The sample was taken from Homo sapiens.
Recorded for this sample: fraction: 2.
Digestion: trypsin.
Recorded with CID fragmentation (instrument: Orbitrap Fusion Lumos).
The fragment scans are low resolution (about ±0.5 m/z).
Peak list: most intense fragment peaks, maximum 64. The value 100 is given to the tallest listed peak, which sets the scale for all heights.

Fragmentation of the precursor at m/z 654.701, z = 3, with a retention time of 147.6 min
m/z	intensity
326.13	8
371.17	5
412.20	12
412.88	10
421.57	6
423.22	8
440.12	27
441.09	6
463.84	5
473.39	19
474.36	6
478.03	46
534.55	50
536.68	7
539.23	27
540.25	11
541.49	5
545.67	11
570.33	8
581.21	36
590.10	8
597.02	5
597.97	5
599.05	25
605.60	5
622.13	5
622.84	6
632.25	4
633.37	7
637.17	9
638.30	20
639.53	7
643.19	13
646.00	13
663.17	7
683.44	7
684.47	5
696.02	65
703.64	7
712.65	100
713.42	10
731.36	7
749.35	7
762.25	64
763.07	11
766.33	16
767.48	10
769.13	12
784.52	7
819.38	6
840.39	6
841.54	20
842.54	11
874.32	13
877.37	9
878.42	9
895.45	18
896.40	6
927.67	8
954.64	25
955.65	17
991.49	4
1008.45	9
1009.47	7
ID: [TMT6plex]-QIVLTGILEQVVNC[Trioxidation]R
Probability correct: 85%
Mods: a TMT 6/10/11-plex tag on the N-terminus and trioxidation on C14
Molecular formula: C81[13C]4H149N22[15N]O27S
Share of listed intensity explained: 60%
Cleavages seen: 11 of 14
From protein: Vacuolar protein sorting-associated protein 35 (VPS35, Q96QK1)
Protein positions: 240-254
Organism: Homo sapiens
Neutral mass: 1961.081 Da
Peak assignments: y2 at 326.13 | y3 at 440.12 | y4 at 539.23 | y5 at 638.30 | y6 at 766.33 | y7 at 895.45 | y8 at 1008.45 | b3 at 570.33 | b4 at 683.44 | b5 at 784.52 | b6 at 841.54 | b7 at 954.64 | b7^2 at 478.03 | b8^2 at 534.55 | b9^2 at 599.05 | b11^2 at 712.65 | b12^2 at 762.25 | y3-NH3 at 423.22 | y6-NH3 at 749.35 | y7-H2O at 877.37 | y8-NH3 at 991.49 | y10^2 or b9-H2O^2 at 590.10 | y3 M+1 at 441.09 | y4 M+1 at 540.25 | b6 M+1 at 842.54 | y7 M+1 at 896.40 | b7 M+1 at 955.65 | y8 M+1 at 1009.47